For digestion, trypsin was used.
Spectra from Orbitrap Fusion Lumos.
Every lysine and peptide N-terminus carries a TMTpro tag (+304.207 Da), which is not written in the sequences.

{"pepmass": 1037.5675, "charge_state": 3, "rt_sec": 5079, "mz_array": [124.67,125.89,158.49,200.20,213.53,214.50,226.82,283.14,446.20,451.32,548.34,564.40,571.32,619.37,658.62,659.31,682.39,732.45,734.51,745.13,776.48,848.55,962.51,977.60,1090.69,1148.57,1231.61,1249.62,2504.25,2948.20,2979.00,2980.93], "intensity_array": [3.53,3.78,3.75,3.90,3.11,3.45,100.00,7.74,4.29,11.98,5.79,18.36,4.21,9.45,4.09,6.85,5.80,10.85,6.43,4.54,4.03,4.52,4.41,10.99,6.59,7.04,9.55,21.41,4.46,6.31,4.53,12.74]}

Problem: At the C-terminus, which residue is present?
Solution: K, that is, lysine.

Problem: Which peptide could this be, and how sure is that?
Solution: GSVAIDDEGTPGQYNVLIENGILK
Posterior probability: 99%

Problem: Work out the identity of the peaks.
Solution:
mz,ion
283.14,int(PGQ)
446.20,int(PGQY)
451.32,y(1)
548.34,b(3)
564.40,y(2)
619.37,b(4)
659.31,int(PGQYNV)
732.45,b(5)
734.51,y(4)
848.55,y(5)
962.51,b(7)
977.60,y(6)
1090.69,y(7)
1148.57,b(9)
1231.61,b(10)-18
1249.62,b(10)

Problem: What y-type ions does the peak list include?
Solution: y1, y2, y4, y5, y6 and y7.

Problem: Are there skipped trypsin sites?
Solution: No, none.